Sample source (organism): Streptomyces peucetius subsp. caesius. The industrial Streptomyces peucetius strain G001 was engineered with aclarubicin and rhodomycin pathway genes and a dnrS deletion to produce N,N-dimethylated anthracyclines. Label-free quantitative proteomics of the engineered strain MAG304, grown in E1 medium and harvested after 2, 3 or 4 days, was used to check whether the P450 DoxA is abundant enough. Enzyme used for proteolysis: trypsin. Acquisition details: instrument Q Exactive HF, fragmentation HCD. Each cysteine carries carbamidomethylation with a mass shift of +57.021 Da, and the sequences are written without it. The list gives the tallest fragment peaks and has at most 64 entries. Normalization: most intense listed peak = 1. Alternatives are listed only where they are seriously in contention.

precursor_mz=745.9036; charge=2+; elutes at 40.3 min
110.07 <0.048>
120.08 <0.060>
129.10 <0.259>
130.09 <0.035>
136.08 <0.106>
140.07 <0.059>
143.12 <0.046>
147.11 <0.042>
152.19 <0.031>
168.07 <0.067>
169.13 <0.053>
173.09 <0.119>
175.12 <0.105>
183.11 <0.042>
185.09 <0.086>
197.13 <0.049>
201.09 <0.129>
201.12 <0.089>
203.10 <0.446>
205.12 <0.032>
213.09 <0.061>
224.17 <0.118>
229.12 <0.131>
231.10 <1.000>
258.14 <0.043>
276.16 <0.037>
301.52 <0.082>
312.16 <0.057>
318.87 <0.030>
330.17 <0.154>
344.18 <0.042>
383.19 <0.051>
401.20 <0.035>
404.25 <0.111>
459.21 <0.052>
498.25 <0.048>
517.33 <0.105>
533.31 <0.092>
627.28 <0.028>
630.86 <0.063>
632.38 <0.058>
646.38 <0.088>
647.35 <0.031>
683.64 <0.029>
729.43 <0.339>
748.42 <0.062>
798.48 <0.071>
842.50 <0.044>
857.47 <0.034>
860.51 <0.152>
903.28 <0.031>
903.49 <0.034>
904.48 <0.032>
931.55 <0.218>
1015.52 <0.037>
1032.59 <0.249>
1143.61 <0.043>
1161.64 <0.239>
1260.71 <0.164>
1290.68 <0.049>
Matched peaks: 147.11 = y(1) +K | 276.16 = y(2) +E | 404.25 = y(3) +K | 517.33 = y(4) +L | 646.38 = y(5) +E | 860.51 = y(7) +LT | 931.55 = y(8) +A | 1032.59 = y(9) +T | 1161.64 = y(10) +E | 1260.71 = y(11) +V | 630.86 = y(11)++ | 231.10 = b(2) +TE | 330.17 = b(3) +V | 459.21 = b(4) +E | 129.10 = y(1)-H2O | 130.09 = y(1)-NH3 | 258.14 = y(2)-H2O | 842.50 = y(7)-H2O | 213.09 = b(2)-H2O | 312.16 = b(3)-H2O | 203.10 = a(2) | 173.09 = internal-TA | 201.12 = internal-EV-CO | 229.12 = internal-EV | 344.18 = internal-LTE | 401.20 = internal-VETA
ID: TEVETALTELKEK, near certain
PTMs: none
Elemental formula: C64H111N15O25
Bond coverage: 10 of 12
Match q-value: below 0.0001
Order not fixed by the main ion series: T1-E2, L7-T8